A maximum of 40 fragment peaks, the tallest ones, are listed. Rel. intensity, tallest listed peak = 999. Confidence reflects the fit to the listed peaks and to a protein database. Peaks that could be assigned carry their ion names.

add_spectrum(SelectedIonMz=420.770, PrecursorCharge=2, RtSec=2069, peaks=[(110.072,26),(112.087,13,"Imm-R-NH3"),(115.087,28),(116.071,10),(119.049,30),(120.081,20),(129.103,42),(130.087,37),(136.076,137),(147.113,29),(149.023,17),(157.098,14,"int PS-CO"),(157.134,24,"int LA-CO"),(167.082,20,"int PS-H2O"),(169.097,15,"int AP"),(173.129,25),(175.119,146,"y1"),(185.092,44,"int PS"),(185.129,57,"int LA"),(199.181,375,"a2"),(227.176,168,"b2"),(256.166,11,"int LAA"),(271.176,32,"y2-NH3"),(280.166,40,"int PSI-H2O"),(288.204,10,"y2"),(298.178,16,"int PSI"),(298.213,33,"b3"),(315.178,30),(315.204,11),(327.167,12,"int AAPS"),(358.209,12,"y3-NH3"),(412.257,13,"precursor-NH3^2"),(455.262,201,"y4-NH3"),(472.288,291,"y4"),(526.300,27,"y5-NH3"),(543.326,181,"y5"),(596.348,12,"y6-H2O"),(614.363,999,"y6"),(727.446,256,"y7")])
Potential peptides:
1. ILAAPSIR, 99%
Modified residues: none
Molecular formula: C38H69N11O10
Explained intensity: 87%
Cleavages seen: 6 of 7
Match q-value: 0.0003
Order taken from the database: P5-S6

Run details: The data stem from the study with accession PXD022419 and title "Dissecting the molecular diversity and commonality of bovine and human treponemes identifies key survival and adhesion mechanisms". Sample conditions: organism: Treponema pedis; material: cell pellet. Protease used: trypsin. For these measurements the instrument was Q Exactive.